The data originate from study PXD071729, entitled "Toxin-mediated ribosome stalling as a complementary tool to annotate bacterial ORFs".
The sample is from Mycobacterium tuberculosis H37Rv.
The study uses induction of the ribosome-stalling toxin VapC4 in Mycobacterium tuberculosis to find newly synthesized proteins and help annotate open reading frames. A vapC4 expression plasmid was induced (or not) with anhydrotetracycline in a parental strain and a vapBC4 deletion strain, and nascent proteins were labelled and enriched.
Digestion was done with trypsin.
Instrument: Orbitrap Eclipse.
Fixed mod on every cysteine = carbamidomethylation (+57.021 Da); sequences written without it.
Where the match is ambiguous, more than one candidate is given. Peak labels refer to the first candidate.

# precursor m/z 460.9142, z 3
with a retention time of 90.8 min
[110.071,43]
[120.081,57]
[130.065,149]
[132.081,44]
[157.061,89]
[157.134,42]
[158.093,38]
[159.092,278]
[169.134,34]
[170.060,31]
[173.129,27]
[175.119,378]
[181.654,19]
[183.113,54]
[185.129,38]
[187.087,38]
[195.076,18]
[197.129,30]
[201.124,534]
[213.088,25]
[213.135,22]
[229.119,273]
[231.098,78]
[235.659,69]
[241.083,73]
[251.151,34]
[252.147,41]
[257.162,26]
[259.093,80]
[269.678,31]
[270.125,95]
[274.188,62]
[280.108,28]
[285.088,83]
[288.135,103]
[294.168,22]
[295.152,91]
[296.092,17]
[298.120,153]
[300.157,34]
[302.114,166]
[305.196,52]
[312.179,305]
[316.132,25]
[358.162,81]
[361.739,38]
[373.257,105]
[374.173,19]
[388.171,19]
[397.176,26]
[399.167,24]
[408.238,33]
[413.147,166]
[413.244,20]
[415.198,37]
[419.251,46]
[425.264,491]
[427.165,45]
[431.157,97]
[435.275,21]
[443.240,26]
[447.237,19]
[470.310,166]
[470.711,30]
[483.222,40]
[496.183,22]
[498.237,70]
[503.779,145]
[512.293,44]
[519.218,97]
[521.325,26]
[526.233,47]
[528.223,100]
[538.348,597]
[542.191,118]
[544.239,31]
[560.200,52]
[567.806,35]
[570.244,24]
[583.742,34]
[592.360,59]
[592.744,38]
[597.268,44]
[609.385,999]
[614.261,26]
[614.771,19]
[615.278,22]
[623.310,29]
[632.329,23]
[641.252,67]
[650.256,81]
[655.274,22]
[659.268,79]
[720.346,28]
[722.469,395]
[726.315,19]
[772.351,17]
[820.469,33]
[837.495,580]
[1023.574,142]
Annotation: y1 +R (175.119), y2 +H (312.179), y3 +L (425.264), y3++ (213.135), y4 +L (538.348), y4++ (269.678), y5 +A (609.385), y5++ (305.196), y6 +I (722.469), y6++ (361.739), y7 +D (837.495), y7++ (419.251), y8 +W (1023.574), y8++ (512.293), b2 +VE (229.119), b3 +E (358.162), b4 +W (544.239), b5 +D (659.268), b6 +I (772.351), y1-NH3 (158.093), y2-H2O (294.168), y2-NH3 (295.152), y3-NH3 (408.238), y4-NH3 (521.325), y5-NH3 (592.360), y7-NH3 (820.469), y8-NH3++ (503.779), y9-H2O++ (567.806), y10-H2O++ (632.329), b4-H2O (526.233), b5-H2O (641.252), a2 (201.124), int IA-CO (157.134), int IA (185.129), int EE-CO (231.098), int EE-H2O (241.083), int LH (251.151), int EE (259.093), int EW-CO (288.135), int EW-H2O (298.120), int DIA (300.157), int WD (302.114), int EW (316.132), int EWD-H2O (413.147), int DIAL (413.244), int WDI (415.198), int EWD (431.157), int ALLH (435.275), int EEWD (560.200), H immonium (110.071), W immonium (159.092)
Putative IDs:
#1 VEEWDIALLHR (prob. 0.99)
Molecular formula: C63H97N17O18
Calculated mass: 1379.7197 Da
Mass error: +0.7 ppm
Intensity explained: 76%
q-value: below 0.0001
From protein: Uncharacterized protein Rv2558 (Rv2558, P9WLA3)
Position in protein: 115-125
Precursor neutral mass: 1379.721 Da